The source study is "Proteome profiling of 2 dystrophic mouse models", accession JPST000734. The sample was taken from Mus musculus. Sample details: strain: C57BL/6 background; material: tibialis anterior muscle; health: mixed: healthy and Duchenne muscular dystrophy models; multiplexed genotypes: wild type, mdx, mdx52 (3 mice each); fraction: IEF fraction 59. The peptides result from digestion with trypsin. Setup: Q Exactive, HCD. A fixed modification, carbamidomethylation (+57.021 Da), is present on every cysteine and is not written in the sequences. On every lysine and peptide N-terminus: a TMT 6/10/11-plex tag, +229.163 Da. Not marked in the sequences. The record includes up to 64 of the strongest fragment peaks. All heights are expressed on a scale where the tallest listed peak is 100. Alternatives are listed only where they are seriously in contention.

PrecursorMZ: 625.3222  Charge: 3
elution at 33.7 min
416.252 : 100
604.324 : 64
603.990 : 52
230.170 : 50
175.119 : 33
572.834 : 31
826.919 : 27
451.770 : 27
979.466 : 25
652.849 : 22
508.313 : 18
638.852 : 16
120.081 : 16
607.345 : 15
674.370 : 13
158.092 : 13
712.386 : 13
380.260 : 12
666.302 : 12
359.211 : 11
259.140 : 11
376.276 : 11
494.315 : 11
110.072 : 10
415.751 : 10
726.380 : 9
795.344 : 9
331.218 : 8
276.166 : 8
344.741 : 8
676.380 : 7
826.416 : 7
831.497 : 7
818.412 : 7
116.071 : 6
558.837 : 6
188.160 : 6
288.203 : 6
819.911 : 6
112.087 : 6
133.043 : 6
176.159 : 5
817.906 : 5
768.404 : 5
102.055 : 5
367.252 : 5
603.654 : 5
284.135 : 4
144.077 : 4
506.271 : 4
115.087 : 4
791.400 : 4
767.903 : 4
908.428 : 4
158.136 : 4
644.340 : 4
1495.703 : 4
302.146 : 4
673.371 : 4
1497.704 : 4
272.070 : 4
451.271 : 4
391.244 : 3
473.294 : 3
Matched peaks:
175.119 y1
276.166 y2
359.211 b1
831.497 b3
416.252 b3 2+
451.770 b4 2+
508.313 b5 2+
572.834 b6 2+
652.849 b7 2+
726.380 b8 2+
158.092 y1-NH3
259.140 y2-NH3
506.271 y4-CH4SO
666.302 y5-CH4SO
795.344 y6-CH4SO
908.428 y7-CH4SO
979.466 y8-CH4SO
644.340 b7-NH3 2+
331.218 a1
603.990 precursor-CH4SO 3+
102.055 imm(E)
112.087 imm(R-NH3)
120.081 imm(F)
133.043 imm(C(cam))
230.170 cleaved tag
604.324 precursor-CH4SO 3+ iso1
Interpretation: EKDAIECFM[Oxidation]TR - confident, 99%
PTMs: oxidation on M9
Formula: C74[13C]8H134N18[15N]2O25S2
Intensity explained: 67%
Bonds covered: 9 of 10
Protein: Alpha/beta hydrolase domain-containing protein 17B (Abhd17b, Q7M759)
Protein positions: 62-72
Taxon: Mus musculus
Observed mass: 1872.945 Da
Stretches of unproven order: K2-D3